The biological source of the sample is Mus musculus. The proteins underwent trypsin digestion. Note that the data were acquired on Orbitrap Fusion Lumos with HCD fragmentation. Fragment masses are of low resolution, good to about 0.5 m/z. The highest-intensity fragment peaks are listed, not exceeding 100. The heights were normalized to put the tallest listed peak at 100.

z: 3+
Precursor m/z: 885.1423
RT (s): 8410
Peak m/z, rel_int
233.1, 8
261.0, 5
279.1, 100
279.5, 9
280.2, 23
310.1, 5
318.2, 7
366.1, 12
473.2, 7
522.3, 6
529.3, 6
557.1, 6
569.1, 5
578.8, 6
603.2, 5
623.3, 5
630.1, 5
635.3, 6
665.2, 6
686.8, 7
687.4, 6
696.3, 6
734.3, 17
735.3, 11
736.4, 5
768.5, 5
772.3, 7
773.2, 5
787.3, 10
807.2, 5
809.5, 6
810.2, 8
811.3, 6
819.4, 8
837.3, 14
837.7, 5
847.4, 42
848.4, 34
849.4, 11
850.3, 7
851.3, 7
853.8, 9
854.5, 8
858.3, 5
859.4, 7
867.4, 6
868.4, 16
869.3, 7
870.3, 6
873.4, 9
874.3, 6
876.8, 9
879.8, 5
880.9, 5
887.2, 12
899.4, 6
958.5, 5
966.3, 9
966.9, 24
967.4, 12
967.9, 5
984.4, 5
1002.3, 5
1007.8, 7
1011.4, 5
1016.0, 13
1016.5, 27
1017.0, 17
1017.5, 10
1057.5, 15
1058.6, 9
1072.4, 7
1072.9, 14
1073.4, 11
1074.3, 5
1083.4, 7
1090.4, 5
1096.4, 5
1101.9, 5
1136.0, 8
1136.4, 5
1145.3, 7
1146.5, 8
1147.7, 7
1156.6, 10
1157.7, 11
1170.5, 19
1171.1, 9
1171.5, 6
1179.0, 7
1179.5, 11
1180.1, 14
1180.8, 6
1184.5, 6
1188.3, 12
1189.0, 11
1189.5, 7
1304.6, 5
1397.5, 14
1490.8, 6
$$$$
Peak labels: y2-H2O at 261.0, y2 at 279.1, y3 at 366.1, b4 at 522.3, y6 at 623.3, b5 at 635.3, b6 at 734.3, b6 isotope at 735.3, b14²⁺ at 809.5, b7 at 847.4, y8 at 851.3, b15²⁺ at 873.4, b17²⁺ at 966.9, b18²⁺ at 1016.5, b9 at 1057.5, b9 isotope at 1058.6, b19²⁺ at 1072.9, y11-H2O at 1146.5, b10 at 1156.6, b22-NH3²⁺ or b22-H2O²⁺ at 1179.5, b22²⁺ at 1188.3
Rank 1: RLHDLVLPLVM[Oxidation]SVQQGEVLGSSPY - confident
Mods: oxidation on M11
Monoisotopic mass: 2652.3945 Da
Precursor mass error: +4.0 ppm
Intensity explained: 36%
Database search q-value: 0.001
Source protein: Proline-, glutamic acid- and leucine-rich protein 1 (Pelp1, Q9DBD5)
Location: 548-571
Taxon: Mus musculus
Peptide ends: one end was not made by the enzyme
Residues the ladder does not order: R1-D4, P8-L9, M11-Q14, G20-S21, P23-Y24